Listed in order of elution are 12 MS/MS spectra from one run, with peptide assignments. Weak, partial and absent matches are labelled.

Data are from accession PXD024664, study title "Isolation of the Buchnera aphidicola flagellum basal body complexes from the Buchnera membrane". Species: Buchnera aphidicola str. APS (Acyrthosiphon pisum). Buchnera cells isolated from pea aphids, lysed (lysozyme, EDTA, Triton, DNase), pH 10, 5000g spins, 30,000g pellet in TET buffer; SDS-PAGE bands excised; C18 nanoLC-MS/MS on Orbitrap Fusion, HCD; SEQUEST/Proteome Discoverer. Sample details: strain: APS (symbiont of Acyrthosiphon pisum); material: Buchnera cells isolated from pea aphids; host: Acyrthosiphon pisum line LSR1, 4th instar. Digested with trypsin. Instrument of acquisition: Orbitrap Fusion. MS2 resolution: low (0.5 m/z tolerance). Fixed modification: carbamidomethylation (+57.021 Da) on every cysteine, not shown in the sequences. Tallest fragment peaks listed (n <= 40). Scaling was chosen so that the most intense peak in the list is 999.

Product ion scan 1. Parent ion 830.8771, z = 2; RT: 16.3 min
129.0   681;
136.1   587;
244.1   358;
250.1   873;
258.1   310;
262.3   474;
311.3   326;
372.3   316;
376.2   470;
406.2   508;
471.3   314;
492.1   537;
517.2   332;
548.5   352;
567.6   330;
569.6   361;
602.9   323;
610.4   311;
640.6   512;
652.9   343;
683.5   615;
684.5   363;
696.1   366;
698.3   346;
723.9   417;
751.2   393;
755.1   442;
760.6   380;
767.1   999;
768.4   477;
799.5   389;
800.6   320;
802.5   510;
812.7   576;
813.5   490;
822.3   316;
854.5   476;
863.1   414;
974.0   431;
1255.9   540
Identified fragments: none made
Ranking: no reliable match
Observed mass: 1659.740 Da

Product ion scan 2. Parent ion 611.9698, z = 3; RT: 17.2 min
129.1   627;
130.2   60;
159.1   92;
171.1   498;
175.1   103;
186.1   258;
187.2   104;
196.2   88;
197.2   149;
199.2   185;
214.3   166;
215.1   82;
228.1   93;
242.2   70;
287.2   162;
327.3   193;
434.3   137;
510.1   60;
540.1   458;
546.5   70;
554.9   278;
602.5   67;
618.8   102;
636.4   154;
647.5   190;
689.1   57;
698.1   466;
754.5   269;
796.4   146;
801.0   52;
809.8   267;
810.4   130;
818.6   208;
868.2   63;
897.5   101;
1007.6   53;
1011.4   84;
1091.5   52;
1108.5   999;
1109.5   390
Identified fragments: none made
Ranking: none found
Observed mass: 1832.888 Da

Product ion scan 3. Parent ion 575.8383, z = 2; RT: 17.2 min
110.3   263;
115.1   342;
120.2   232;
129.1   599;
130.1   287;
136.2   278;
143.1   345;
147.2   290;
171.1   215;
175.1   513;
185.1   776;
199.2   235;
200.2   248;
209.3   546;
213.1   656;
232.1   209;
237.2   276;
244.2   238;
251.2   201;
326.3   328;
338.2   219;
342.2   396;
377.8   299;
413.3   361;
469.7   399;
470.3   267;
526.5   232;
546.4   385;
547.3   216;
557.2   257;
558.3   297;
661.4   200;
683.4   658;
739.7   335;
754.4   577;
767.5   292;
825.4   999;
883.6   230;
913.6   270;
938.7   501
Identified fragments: none made
Ranking: unidentified
Observed mass: 1149.662 Da

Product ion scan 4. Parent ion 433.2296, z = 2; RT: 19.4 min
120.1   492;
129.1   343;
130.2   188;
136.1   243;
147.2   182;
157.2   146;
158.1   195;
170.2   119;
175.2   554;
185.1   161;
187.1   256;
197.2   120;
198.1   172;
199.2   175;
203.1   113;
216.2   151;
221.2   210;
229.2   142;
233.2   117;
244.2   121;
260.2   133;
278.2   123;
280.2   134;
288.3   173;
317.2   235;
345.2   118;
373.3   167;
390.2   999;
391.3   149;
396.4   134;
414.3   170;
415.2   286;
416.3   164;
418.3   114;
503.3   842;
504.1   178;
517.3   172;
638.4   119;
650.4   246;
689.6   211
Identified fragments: 175.2 is y1 +R, 390.2 is y4 +GSA, 503.3 is y5 +L, 650.4 is y6 +F, 216.2 is b3 +GGT, 157.2 is y1-H2O, 158.1 is y1-NH3, 373.3 is y4-NH3, 198.1 is b3-H2O, 345.2 is b4-H2O, 120.1 is Imm-F, 391.3 is y4 iso1, 504.1 is y5 iso1
Ranking:
#1 GGTFLGSAR (0.80)
Observed mass: 864.445 Da

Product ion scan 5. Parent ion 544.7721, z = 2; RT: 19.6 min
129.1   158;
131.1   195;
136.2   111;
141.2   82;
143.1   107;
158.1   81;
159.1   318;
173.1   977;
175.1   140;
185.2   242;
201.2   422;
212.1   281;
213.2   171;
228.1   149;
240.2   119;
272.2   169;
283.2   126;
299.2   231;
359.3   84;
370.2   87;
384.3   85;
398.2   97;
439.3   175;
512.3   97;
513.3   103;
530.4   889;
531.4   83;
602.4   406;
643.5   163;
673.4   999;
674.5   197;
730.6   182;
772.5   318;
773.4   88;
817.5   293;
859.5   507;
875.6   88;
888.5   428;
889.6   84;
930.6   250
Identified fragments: none made
Ranking: unknown
Observed mass: 1087.530 Da

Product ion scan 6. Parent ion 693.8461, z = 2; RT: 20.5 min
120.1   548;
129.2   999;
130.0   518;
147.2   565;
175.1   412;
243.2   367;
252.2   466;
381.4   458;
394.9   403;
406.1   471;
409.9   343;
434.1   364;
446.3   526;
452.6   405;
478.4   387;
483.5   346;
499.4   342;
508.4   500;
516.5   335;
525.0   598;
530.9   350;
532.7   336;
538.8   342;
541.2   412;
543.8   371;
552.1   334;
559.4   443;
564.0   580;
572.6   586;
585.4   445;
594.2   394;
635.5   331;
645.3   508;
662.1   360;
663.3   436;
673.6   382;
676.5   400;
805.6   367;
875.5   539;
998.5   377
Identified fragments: none made
Ranking: no reliable match
Observed mass: 1385.678 Da

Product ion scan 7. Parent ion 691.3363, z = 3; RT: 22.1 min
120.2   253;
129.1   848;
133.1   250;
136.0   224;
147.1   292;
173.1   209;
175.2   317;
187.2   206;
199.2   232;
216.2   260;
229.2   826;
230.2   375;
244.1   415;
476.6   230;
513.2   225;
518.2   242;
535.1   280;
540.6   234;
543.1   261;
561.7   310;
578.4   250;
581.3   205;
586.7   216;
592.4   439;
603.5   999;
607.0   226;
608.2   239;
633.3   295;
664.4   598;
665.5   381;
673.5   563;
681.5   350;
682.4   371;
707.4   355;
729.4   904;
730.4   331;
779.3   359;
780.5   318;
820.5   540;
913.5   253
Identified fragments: none made
Ranking: no peptide assigned
Observed mass: 2070.987 Da

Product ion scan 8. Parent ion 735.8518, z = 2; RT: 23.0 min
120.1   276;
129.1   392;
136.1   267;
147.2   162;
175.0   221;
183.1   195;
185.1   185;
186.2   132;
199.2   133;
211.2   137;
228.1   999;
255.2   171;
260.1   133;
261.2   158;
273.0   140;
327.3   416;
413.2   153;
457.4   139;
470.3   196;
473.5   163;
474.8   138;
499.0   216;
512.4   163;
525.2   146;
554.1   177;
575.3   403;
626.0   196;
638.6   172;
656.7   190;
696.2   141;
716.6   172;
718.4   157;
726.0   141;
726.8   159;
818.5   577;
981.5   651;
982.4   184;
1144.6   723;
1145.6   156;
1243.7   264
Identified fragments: none made
Ranking: unknown
Observed mass: 1469.689 Da

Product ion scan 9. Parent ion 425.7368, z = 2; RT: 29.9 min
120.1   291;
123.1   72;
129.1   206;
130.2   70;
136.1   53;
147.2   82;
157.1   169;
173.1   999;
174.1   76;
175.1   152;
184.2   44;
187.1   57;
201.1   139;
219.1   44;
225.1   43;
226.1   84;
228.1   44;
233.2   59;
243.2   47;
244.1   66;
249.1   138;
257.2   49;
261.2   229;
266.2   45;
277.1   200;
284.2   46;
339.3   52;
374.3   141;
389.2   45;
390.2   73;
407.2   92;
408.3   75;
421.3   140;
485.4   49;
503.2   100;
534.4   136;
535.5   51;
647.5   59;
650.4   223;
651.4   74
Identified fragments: 147.2 is y1 +K, 261.2 is y2 +N, 374.3 is y3 +L, 503.2 is y4 +E, 650.4 is y5 +F, 201.1 is b2 +SL, 129.1 is y1-H2O, 244.1 is y2-NH3, 485.4 is y4-H2O, 173.1 is a2, 120.1 is Imm-F, 651.4 is y5 iso1
Ranking:
#1 SLFELNK (0.90)
Chemical formula: C39H63N9O12
Cleavages seen: 5 of 6
Observed mass: 849.459 Da

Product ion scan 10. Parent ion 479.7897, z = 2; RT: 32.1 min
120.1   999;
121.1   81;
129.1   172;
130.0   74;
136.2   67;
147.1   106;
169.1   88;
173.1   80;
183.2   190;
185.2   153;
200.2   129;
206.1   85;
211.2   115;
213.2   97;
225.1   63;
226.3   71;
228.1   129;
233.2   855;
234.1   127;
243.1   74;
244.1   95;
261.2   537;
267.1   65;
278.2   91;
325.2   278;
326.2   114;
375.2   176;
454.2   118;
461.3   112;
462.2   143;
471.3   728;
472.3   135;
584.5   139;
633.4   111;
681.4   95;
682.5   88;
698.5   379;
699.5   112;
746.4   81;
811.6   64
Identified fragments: 147.1 is y1 +K, 471.3 is y4 +IPN, 698.5 is y6 +IN, 129.1 is y1-H2O, 233.2 is a2, 261.2 is y2 or b2, 681.4 is b6-NH3 or y6-NH3, 120.1 is Imm-F, 472.3 is y4 iso1, 699.5 is y6 iso1
Ranking:
#1 IFINIPNK (0.65)
Observed mass: 957.565 Da

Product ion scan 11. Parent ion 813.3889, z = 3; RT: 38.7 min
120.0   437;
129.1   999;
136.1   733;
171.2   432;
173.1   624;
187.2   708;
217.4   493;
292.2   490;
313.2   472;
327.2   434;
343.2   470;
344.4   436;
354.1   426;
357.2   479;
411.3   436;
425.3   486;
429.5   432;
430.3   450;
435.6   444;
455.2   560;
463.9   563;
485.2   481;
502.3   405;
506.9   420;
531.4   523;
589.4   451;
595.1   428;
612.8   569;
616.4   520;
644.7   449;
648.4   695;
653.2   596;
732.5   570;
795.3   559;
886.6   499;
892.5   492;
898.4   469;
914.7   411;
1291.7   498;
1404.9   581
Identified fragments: none made
Ranking: unknown
Observed mass: 2437.145 Da

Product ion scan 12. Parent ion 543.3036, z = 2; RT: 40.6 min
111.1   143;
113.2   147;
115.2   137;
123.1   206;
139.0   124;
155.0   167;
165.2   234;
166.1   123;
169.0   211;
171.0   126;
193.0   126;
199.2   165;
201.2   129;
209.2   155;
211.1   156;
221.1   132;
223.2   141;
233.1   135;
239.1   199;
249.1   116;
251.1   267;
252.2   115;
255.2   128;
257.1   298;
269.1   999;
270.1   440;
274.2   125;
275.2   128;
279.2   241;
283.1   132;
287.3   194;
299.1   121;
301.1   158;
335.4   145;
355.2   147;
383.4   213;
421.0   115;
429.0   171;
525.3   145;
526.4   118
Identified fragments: none made
Ranking: unidentified
Observed mass: 1084.593 Da